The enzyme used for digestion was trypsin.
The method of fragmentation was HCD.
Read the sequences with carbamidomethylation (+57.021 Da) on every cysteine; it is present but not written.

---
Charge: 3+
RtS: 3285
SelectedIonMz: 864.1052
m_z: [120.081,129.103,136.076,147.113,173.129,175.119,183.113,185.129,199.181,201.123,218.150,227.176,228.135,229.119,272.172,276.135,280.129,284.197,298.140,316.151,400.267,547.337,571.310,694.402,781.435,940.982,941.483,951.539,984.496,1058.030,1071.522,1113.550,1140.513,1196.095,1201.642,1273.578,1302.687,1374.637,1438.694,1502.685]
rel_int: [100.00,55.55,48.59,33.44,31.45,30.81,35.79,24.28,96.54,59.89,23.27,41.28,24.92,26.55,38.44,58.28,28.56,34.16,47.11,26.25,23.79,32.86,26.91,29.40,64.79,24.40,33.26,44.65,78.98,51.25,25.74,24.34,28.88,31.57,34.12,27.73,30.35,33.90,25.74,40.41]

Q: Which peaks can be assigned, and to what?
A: immonium F 120.08; immonium Y 136.08; a2 173.13; y1 175.12; b2-H2O 183.11; b2 201.12; y2 272.17; internal-FQ 276.14; y3 400.27; y4 547.34; y5 694.40; y6 781.44; y16^2 940.98; y16^2+i 941.48; y8 951.54; y17^2 984.50; y18^2 1058.03; y19-NH3^2 1113.55; y10 1201.64; y11 1302.69

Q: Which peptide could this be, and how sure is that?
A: VTFQFSYGTKETSYGLSFFKPR
Confidence: almost certain
Lower-ranked matches: none